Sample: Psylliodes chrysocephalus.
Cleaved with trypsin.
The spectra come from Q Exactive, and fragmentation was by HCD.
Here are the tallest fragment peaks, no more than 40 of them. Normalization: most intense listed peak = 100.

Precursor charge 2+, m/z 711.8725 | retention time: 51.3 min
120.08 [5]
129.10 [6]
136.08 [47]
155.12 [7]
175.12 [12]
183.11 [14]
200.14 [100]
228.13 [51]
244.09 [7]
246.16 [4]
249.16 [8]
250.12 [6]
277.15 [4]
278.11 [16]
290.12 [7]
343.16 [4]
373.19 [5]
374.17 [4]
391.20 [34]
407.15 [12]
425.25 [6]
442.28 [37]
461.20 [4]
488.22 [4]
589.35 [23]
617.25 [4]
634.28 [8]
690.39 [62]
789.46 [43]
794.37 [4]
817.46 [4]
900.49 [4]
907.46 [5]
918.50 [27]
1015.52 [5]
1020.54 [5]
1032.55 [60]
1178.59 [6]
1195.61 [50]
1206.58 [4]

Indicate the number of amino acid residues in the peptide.
It contains 12 residues.

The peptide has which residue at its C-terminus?
That is arginine (R).

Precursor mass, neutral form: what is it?
1421.730 Da, i.e. (m/z − 1.00728) × 2.

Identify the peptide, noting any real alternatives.
NLYNEVTFPVAR, very high

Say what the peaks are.
y1	175.12
y2	246.16
y4	442.28
y5	589.35
y6	690.39
y7	789.46
y8	918.50
y9	1032.55
y10	1195.61
b2	228.13
b3	391.20
b5	634.28
y4-NH3	425.25
y8-H2O	900.49
y9-NH3	1015.52
y10-NH3	1178.59
b3-H2O	373.19
b3-NH3	374.17
b4-NH3	488.22
b5-NH3	617.25
a2	200.14
internal NE	244.09
internal LY-CO	249.16
internal YN-CO	250.12
internal LY	277.15
internal YN	278.11
internal NEV	343.16
internal YNE	407.15
immonium F	120.08
immonium Y	136.08

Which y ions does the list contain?
y1, y2, y4, y5, y6, y7, y8, y9 and y10.